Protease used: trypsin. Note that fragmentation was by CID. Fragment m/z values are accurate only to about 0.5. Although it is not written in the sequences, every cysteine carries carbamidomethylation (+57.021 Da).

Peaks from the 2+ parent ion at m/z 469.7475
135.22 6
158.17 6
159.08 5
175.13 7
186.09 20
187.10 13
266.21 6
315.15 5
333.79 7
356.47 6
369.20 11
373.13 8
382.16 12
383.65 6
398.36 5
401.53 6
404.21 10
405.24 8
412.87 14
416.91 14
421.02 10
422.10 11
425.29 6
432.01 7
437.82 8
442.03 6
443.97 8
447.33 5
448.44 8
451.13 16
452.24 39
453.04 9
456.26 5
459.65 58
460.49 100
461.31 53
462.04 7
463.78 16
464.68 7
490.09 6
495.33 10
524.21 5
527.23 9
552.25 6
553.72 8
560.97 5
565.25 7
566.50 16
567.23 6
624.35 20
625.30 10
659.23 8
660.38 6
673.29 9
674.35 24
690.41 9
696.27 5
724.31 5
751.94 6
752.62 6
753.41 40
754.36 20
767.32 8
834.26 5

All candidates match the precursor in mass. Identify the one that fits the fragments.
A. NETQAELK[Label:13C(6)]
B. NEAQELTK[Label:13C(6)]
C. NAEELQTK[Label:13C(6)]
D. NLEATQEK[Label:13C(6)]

Option C, NAEELQTK[Label:13C(6)]. b and y ions matched in the spectrum: 3 for A, 3 for B, 8 for C and 2 for D.

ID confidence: 98%
Interpreted peaks: 382.16 -> y3 | 495.33 -> y4 | 624.35 -> y5 | 753.41 -> y6 | 412.87 -> y7²⁺ | 186.09 -> b2 | 315.15 -> b3 | 158.17 -> a2 | 460.49 -> precursor-H2O²⁺ | 625.30 -> y5 iso1 | 754.36 -> y6 iso1